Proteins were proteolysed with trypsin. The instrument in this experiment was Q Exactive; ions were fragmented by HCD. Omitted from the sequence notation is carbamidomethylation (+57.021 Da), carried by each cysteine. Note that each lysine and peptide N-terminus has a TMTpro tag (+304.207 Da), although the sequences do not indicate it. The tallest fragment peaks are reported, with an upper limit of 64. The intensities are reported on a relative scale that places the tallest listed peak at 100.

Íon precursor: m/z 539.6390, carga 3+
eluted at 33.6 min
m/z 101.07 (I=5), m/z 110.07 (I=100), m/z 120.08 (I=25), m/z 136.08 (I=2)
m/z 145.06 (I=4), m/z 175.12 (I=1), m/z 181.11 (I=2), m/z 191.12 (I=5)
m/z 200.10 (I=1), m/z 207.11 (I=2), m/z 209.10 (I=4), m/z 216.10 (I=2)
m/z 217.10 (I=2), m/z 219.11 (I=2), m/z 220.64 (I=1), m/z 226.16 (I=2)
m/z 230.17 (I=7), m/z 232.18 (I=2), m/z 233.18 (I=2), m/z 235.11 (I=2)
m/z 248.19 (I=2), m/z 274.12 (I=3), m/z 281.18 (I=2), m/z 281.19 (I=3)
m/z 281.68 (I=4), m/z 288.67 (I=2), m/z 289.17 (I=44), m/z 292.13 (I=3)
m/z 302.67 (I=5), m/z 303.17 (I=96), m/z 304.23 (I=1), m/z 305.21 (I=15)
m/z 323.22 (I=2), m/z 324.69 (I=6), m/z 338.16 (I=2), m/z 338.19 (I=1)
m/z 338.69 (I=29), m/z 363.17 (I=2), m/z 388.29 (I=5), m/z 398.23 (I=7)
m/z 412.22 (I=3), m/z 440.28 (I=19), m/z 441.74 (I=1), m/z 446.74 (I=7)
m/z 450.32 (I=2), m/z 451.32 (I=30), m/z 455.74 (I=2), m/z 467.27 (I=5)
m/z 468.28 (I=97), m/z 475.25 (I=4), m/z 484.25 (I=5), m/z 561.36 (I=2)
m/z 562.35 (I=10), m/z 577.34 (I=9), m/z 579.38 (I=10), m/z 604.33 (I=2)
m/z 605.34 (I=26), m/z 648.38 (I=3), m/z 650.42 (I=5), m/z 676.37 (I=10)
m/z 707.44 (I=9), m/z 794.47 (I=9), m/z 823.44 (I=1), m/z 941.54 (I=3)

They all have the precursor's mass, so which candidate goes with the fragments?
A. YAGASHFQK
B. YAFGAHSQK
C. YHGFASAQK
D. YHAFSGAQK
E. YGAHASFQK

Result: D, YHAFSGAQK. The b and y ion matches total 4 for A, 4 for B, 8 for C, 16 for D and 4 for E.

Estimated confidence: 99%
Fragment annotation: 101.07 -> Imm-Q, 110.07 -> Imm-H, 120.08 -> Imm-F, 136.08 -> Imm-Y, 145.06 -> int SG, 181.11 -> int HA-CO, 191.12 -> int AF-CO, 200.10 -> int AQ, 207.11 -> int FS-CO, 209.10 -> int HA, 216.10 -> int SGA, 217.10 -> int FS-H2O, 219.11 -> int AF, 226.16 -> y1 2+, 235.11 -> int FS, 274.12 -> int FSG-H2O, 281.68 -> y2-NH3 2+, 292.13 -> int FSG, 303.17 -> b2 2+, 305.21 -> cleaved tag, 338.69 -> b3 2+, 363.17 -> int AFSG, 412.22 -> b4 2+, 440.28 -> a1, 446.74 -> b5-H2O 2+, 451.32 -> y1, 455.74 -> b5 2+, 468.28 -> b1, 475.25 -> b6-H2O 2+, 484.25 -> b6 2+, 561.36 -> y2-H2O, 562.35 -> y2-NH3, 577.34 -> a2, 579.38 -> y2, 605.34 -> b2, 648.38 -> a3, 650.42 -> y3, 676.37 -> b3, 707.44 -> y4, 794.47 -> y5, 823.44 -> b4, 941.54 -> y6